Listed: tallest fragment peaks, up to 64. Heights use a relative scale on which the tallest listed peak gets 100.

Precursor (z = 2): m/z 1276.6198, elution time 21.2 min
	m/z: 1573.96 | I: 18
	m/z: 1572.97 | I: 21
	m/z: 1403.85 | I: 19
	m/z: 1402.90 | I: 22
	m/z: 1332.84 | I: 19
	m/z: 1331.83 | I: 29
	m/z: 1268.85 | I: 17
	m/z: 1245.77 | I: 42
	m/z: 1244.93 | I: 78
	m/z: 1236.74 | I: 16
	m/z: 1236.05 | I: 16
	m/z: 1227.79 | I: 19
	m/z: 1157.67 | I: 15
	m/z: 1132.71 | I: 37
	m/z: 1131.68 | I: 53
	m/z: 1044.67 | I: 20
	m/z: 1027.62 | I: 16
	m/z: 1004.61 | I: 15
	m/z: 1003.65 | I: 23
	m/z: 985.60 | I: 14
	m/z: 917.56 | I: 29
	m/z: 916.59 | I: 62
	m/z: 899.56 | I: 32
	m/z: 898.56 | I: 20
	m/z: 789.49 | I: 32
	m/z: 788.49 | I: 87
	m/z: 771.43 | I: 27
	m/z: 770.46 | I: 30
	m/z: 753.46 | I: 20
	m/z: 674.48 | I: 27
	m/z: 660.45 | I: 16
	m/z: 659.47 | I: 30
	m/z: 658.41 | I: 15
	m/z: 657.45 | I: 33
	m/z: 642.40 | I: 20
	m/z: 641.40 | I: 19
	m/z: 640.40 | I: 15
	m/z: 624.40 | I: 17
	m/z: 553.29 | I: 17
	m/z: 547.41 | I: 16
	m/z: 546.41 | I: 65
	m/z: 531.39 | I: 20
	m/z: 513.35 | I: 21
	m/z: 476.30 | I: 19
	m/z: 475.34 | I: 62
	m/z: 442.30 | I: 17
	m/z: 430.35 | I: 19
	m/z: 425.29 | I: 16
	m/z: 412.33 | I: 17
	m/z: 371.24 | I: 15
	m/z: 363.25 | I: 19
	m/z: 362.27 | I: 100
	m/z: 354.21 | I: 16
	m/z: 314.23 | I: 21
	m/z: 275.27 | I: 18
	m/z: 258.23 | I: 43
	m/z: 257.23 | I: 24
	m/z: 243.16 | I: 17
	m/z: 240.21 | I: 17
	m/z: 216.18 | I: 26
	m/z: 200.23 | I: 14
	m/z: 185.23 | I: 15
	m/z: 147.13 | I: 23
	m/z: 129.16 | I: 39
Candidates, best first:
  KATETQEQSM(+15.99)ASLSQQNQALSQK [0.99]
Mods: oxidation on M10 | Formula: C102H174N32O42S | Calculated mass: 2551.2184 Da | Precursor error: +2.6 ppm | Matched intensity: 77% | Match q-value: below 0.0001 | Source protein: Uncharacterized protein (TGME49_239300, S8GG84) | Location: 593-615 | Protein's organism: Toxoplasma gondii
Labelled peaks: {"129.16": "y1-H2O", "147.13": "y1", "200.23": "b2", "257.23": "y2-H2O", "258.23": "y2-NH3", "275.27": "y2", "362.27": "y3", "363.25": "y3 M+1", "412.33": "b4-H2O", "430.35": "b4", "475.34": "y4", "476.30": "y4 M+1", "513.35": "b5-H2O", "531.39": "b5", "546.41": "y5", "547.41": "y5 M+1", "641.40": "b6-H2O", "642.40": "b6-NH3", "657.45": "y6-NH3 or y12-H2O^2", "659.47": "b6", "660.45": "b6 M+1", "674.48": "y6", "770.46": "b7-H2O", "788.49": "y7 or b7", "898.56": "b8-H2O or y8-H2O", "899.56": "b8-NH3 or y8-NH3", "916.59": "y8", "917.56": "y8 M+1", "985.60": "b9-H2O", "1003.65": "b9", "1004.61": "b9 M+1", "1027.62": "y9-NH3", "1044.67": "y9", "1131.68": "y10", "1132.71": "y10 M+1", "1227.79": "y11-NH3", "1244.93": "y11", "1245.77": "y11 M+1", "1331.83": "y12", "1332.84": "y12 M+1", "1402.90": "y13", "1403.85": "y13 M+1"}

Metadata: In terms of species, the sample is from Toxoplasma gondii. Digestion: trypsin. Data were collected on Orbitrap Eclipse. Fragment m/z values are accurate only to about 0.5.